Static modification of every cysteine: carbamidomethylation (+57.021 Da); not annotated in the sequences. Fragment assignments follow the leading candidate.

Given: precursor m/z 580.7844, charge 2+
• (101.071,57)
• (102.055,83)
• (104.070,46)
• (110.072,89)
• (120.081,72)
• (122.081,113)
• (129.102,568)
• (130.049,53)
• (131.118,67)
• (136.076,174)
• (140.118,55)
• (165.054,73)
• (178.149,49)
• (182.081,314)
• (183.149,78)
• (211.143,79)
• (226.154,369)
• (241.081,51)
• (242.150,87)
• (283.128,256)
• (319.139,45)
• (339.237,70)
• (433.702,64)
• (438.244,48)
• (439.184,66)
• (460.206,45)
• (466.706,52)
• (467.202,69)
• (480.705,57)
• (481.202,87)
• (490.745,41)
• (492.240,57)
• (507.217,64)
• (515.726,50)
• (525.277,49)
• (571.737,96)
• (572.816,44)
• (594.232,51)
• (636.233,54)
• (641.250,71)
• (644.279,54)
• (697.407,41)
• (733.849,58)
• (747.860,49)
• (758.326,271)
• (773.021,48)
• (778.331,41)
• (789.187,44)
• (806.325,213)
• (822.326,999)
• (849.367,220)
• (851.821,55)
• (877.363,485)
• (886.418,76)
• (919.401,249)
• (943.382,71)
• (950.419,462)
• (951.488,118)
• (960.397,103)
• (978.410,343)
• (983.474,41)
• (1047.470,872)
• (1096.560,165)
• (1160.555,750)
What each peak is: 182.08 -> y1 +Y | 319.14 -> y2 +H | 594.23 -> y4 +M[+15.9949]Q | 822.33 -> y6 +PM | 950.42 -> y7 +K | 1047.47 -> y8 +P | 211.14 -> b2 +IP | 339.24 -> b3 +K | 758.33 -> y6-CH4SO | 886.42 -> y7-CH4SO | 467.20 -> y7-NH3 2+ | 983.47 -> y8-CH4SO | 515.73 -> y8-NH3 2+ | 183.15 -> a2 | 1160.56 -> prec | 641.25 -> int. PMM[+15.9949]QH | 101.07 -> imm(Q) | 110.07 -> imm(H) | 136.08 -> imm(Y)
Assignment: IPKPMM[+15.9949]QHY (fairly confident, 95%)
PTMs: oxidation on M6
Calculated mass: 1159.5518 Da
Precursor mass error: +2.1 ppm
Backbone bonds with an ion: 6 of 8
From protein: Neuron navigator 1 (NAV1, Q8NEY1)
Protein positions: 1536-1544

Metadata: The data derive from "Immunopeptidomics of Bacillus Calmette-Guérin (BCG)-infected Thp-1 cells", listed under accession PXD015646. Sample conditions: organism: Homo sapiens infected with Mycobacterium bovis BCG; strain: THP-1; material: macrophage-like cells (PMA-differentiated); treatment: infection with BCG-GFP; extract: HLA class I-bound peptides (W6/32 immunoprecipitation); fraction: pooled odd HPLC fractions. No protease step here; the peptides were measured undigested. The instrument used was Orbitrap Fusion Lumos.